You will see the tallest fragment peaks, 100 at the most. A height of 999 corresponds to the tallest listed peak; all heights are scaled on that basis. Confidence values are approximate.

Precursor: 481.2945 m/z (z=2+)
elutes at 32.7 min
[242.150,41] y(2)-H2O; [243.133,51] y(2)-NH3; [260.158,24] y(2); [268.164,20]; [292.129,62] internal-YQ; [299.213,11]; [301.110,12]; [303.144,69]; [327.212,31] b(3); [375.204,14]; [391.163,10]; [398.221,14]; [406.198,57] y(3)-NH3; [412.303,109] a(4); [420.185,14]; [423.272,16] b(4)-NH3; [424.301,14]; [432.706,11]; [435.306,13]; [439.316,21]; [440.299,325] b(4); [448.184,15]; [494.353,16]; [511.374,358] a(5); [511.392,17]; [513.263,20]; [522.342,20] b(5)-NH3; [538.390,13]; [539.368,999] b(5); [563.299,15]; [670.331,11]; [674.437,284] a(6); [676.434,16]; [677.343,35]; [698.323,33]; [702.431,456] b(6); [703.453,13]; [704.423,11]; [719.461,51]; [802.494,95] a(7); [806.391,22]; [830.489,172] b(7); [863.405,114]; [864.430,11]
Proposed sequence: RGLIVYQL
Posterior probability: 0.99
Not ruled out: none close
Modifications: none | Molecular formula: C45H76N12O11 | Calculated monoisotopic mass: 960.5757 Da | Measured neutral mass: 960.574 Da

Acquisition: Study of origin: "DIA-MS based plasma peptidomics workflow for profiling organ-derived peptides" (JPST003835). Biological source: Mus musculus. Sample conditions: material: plasma; extract: endogenous peptide extract. The peptides under study were measured in the absence of a protease digestion step. Note that the instrument was timsTOF HT.